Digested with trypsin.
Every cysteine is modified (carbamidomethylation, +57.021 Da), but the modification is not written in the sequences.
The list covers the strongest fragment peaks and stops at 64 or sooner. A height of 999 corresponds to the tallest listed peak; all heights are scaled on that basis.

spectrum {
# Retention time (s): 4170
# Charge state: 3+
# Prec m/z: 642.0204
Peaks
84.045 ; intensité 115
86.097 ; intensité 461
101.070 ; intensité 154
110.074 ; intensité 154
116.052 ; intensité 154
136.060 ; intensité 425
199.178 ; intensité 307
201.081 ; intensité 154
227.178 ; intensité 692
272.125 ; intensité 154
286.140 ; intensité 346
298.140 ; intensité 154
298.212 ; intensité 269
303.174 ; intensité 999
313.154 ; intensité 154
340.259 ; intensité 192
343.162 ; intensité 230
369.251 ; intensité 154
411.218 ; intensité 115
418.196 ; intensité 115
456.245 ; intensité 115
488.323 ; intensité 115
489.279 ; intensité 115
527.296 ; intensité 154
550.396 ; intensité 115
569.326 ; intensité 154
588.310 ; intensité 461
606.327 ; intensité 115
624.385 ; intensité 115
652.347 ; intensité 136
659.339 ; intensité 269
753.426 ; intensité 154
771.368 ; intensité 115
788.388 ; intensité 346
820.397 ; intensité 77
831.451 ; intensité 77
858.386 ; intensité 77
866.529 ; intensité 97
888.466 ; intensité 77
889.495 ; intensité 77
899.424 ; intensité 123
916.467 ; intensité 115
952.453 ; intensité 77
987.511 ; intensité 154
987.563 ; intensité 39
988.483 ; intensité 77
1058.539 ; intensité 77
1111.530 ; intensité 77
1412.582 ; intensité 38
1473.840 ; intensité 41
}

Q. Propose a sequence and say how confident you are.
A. LLLLAAAEAAAQEAGLDQR (prob. 99%)

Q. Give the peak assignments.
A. 303.174 is y2, 418.196 is y3, 588.310 is y5, 659.339 is y6, 788.388 is y7, 916.467 is y8, 987.511 is y9, 1058.539 is y10, 227.178 is b2, 340.259 is b3, 866.529 is b9, 286.140 is y2-NH3, 771.368 is y7-NH3, 899.424 is y8-NH3, 1111.530 is y11-H2O, 199.178 is a2, 272.125 is int. AAE, 298.212 is int. LLA, 343.162 is int. AAAE, 369.251 is int. LLAA, 84.045 is E-H2O immonium, 86.097 is L/I immonium, 101.070 is Q immonium

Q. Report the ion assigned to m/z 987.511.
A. You are looking at y9 at m/z 987.511, which corresponds to the last 9 residues (AQEAGLDQR), charge 1+.